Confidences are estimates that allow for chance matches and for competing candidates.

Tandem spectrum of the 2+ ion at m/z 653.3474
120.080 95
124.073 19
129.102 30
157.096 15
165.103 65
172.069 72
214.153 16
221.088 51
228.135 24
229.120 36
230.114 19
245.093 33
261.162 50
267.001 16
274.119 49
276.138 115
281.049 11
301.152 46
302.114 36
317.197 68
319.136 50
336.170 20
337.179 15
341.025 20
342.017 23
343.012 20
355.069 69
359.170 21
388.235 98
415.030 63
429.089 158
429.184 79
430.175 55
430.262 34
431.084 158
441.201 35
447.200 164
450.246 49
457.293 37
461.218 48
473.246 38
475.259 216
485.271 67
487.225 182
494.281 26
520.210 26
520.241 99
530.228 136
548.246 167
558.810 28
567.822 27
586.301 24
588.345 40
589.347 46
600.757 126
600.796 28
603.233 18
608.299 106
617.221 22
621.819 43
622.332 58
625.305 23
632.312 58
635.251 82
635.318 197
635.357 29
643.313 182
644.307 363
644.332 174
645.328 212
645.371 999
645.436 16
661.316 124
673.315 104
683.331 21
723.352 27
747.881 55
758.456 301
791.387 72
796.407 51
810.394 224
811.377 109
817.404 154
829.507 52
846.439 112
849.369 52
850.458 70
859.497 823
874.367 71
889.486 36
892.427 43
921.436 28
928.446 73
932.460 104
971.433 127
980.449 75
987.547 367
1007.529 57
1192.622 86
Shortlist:
1. GNFQTIGLSAAAR | 0.99
Calculated monoisotopic mass: 1304.6837 Da; Precursor mass error: -2.6 ppm; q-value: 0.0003; Neutral mass: 1304.680 Da
Annotated peaks: {"120.080": "Imm-F", "172.069": "b2", "230.114": "internal-QT", "301.152": "internal-SAAA", "302.114": "b3-NH3", "317.197": "y3", "319.136": "b3", "388.235": "y4", "429.184": "b4-H2O", "430.175": "b4-NH3", "447.200": "b4", "475.259": "y5", "485.271": "y10-H2O++", "494.281": "y10++", "530.228": "b5-H2O", "548.246": "b5", "558.810": "y11-H2O++", "567.822": "y11++", "588.345": "y6", "643.313": "b6-H2O", "644.307": "b6-NH3", "644.332": "prec-H2O++", "645.371": "y7", "758.456": "y8", "859.497": "y9", "987.547": "y10"}

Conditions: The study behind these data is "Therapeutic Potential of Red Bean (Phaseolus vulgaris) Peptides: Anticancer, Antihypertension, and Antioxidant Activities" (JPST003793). This sample is of Homo sapiens origin. The study isolated anticancer peptides from a pepsin hydrolysate of germinated red bean protein and identified RB-8 (LIIPATSTKFL) as active against colorectal and cervical cancer cells. Shotgun proteomics compared CaCO2 and SiHa cells treated with RB-8 at its IC50 for 24 h against untreated cells, in triplicate. Peptides were generated by digestion with trypsin.